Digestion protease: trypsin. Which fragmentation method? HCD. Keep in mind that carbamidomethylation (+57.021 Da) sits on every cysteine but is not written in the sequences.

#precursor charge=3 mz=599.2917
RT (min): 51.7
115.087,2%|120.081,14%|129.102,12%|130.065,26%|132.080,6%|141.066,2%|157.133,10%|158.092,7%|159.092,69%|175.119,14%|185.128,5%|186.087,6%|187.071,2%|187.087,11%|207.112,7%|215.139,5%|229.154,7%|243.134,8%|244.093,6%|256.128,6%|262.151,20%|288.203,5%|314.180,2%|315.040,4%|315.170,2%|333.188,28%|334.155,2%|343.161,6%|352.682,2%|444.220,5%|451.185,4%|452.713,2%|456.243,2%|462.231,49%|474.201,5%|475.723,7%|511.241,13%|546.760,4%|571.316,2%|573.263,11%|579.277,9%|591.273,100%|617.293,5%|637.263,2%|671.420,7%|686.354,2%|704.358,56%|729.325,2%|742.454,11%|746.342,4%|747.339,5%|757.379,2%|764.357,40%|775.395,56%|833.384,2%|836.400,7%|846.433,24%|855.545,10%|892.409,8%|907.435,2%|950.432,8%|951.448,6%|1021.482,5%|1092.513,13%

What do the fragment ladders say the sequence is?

Precursor m/z = 599.2917, charge = 3+, neutral mass = 1794.853 Da.

y series, read from the C-terminus, starting from water plus a proton (19.018):
y1 175.119: +156.101 = R
y2 262.151: +87.032 = S
y3 333.188: +71.037 = A
y4 462.231: +129.043 = E
y5 591.273: +129.042 = E
y6 704.358: +113.085 = L/I
y7 775.395: +71.037 = A
y8 846.433: +71.038 = A
Subtracting the last y ion from MH+: 949.43 = a gap, not read here

b ladder from the N-terminus, baseline proton = 1.007:
b2 186.087: +185.080 = a gap that may be A + N, or G + Q (this step gives no order)
b3 314.180: +128.093 = K
b ion 617.293: +303.113 = a gap, not read here
b ion 764.357: +147.064 = F
b ion 950.432: +186.075 = W
b ion 1021.482: +71.050 = A
b ion 1092.513: +71.031 = A

Combined: <185.080>K<303.113>FWAALEEASR. These steps give only the mass of each gap. L is written for L/I.

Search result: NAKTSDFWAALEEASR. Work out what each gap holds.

The gap of 185.080 is NA, calculated 185.080.
The gap of 303.113 is TSD, calculated 303.107.
The whole peptide comes to 1794.854 Da, against 1794.853 measured.

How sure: secure, 99%
Marked peaks: 175.119 y1 | 262.151 y2 | 333.188 y3 | 462.231 y4 | 591.273 y5 | 704.358 y6 | 352.682 y6(2+) | 775.395 y7 | 846.433 y8 | 186.087 b2 | 314.180 b3 | 617.293 b6 | 764.357 b7 | 950.432 b8 | 475.723 b8(2+) | 1021.482 b9 | 511.241 b9(2+) | 1092.513 b10 | 546.760 b10(2+) | 444.220 y4-18 | 573.263 y5-18 | 686.354 y6-18 | 757.379 y7-18 | 746.342 b7-18 | 747.339 b7-17 | 158.092 a2 | 157.133 int AL-28 | 185.128 int AL | 215.139 int LE-28 | 243.134 int LE | 334.155 int FW | 451.185 int TSDF | 120.081 Imm-F | 159.092 Imm-W